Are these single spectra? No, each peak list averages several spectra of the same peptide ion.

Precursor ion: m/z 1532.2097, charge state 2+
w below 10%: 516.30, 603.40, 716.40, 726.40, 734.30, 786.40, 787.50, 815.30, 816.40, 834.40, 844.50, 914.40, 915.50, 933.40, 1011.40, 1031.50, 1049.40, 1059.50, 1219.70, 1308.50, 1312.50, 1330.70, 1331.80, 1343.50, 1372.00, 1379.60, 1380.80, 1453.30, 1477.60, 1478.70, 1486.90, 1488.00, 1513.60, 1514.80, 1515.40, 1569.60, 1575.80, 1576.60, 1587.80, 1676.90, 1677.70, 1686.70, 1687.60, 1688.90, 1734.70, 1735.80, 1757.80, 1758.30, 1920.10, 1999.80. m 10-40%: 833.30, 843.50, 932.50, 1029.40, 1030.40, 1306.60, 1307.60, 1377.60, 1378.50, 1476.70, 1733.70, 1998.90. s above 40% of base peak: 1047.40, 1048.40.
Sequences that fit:
* ASYGHSMVVDPWGTVVASC[Carbamidomethyl]SEGPGLC[Carbamidomethyl]LAR [near certain]
Formula: C131H203N37O42S3 | Theoretical neutral mass: 3062.4048 Da | Matched intensity: 85% | Bonds covered: 18 of 28 | Protein match: Deaminated glutathione amidase (Nit1, Q7TQ94) | Location: 268-296
Matched peaks:
516.30 b5
603.40 b6
716.40 b7-H2O
734.30 b7
786.40 y7
787.50 y7 isotope
815.30 b8-H2O
816.40 b8-H2O isotope
833.30 b8
834.40 b8 isotope
843.50 y8
844.50 y8 isotope
914.40 b9-H2O
915.50 b9-H2O isotope
932.50 b9
933.40 b9 isotope
1029.40 b10-H2O
1030.40 b10-H2O isotope
1047.40 b10
1048.40 b10 isotope
1059.50 y10
1219.70 y11
1306.60 y12
1307.60 y12 isotope
1312.50 b12-H2O
1330.70 b12
1331.80 b12 isotope
1377.60 y13
1378.50 y13 isotope
1453.30 y27^2+
1476.70 y14
1477.60 y14 isotope
1569.60 b15-H2O
1575.80 y15
1587.80 b15
1676.90 y16
1686.70 b16
1687.60 b16 isotope
1733.70 y17
1734.70 y17 isotope
1757.80 b17
1920.10 y18
1998.90 y19-H2O
1999.80 y19-H2O isotope

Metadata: Source species: Rattus norvegicus. Fragmentation technique: CID. Low-resolution MS/MS; allow 0.5 m/z on fragment masses.